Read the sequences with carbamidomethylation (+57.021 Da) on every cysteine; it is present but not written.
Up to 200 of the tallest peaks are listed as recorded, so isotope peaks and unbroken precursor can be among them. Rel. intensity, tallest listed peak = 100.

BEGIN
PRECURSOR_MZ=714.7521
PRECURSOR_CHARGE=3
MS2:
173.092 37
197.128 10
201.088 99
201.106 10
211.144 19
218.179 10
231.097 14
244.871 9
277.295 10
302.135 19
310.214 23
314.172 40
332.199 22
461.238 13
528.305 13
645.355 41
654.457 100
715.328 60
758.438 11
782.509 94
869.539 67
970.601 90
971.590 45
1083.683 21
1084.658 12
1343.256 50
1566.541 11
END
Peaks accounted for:
m/z 654.457: y6
m/z 782.509: y8 +GA
m/z 869.539: y9 +S
m/z 970.601: y10 +T
m/z 1083.683: y11 +I
m/z 971.590: y19++
m/z 201.088: b2 +AE
m/z 314.172: b3 +I
m/z 461.238: b4 +F
m/z 645.355: b6 +AL
m/z 758.438: b7 +I
m/z 173.092: a2
m/z 211.144: int PL
m/z 231.097: int TE
m/z 302.135: int TEA
m/z 310.214: int PLV
m/z 332.199: int IFA
Peptide call: AEIFALITEAITSGAPLVVVK, 0.99
PTMs: none | Chemical formula: C100H168N22O29 | Error: -0.1 ppm | Backbone bonds with an ion: 10 of 20 | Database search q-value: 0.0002 | Protein: Uncharacterized protein (BJF96_g890, A0A2J8CY53) | Position in protein: 149-169 | Protein's organism: Verticillium dahliae

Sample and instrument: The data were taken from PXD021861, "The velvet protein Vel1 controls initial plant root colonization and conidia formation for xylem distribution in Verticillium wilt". The biological source of the sample is Verticillium dahliae JR2. The sample: strain: JR2; material: mycelium; medium: potato dextrose medium; time: 72 h growth; extract: GFP-Trap affinity pull-down. Digested with trypsin. Instrument: Q Exactive HF. Processing: isotope clusters collapsed and converted to charge 1; other peaks left as measured.